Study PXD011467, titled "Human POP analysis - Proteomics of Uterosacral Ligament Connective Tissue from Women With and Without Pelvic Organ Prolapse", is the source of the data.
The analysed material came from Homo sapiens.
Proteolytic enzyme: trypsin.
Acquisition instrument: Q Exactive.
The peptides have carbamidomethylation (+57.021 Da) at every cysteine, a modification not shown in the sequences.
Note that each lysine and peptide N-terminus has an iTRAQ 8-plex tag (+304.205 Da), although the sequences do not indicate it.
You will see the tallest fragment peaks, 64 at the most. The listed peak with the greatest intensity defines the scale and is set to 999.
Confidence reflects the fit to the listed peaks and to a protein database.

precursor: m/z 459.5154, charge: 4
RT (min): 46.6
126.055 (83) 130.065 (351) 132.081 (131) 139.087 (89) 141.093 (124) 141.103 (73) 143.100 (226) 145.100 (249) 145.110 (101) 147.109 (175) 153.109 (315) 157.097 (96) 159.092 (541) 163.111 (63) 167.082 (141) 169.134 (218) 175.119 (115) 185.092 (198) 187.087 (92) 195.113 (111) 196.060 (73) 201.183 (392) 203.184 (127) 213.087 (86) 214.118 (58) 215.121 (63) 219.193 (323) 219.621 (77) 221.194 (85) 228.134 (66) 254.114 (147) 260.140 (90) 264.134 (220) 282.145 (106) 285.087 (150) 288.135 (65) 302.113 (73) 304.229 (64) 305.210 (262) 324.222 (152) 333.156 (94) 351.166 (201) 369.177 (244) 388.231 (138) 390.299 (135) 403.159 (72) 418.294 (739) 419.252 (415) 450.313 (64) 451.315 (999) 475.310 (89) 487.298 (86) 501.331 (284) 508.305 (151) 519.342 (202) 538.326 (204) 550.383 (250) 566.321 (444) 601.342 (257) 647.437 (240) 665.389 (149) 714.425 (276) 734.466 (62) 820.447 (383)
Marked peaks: 159.092 -> immonium W, 264.134 -> internal PPS-H2O, 282.145 -> internal PPS, 305.210 -> intact tag, 324.222 -> y3 2+, 369.177 -> internal PPSS, 390.299 -> a1, 403.159 -> internal TWD, 418.294 -> b1, 451.315 -> y1, 501.331 -> b2-H2O, 508.305 -> y7 2+, 519.342 -> b2, 550.383 -> y2, 647.437 -> y3, 734.466 -> y4, 820.447 -> b4
ID: ITWDPPSSPVK
Conf.: high
Mods: only the fixed ones | Intensity explained: 41% | Bonds covered: 7 of 10 | Protein: Collagen alpha-1(XIV) chain (COL14A1, Q05707) | Position in protein: 847-857 | Taxon: Homo sapiens | Observed mass: 1834.032 Da | Residues whose order the peaks leave open: W3-D4, P5-S7
Likely co-fragmented peptide: NFVINVVNR, charge 3, m/z 460.27; its peaks: 175.119 -> y1, 388.231 -> y3, 487.298 -> y4, 566.321 -> b2, 601.342 -> y5, 665.389 -> b3, 714.425 -> y6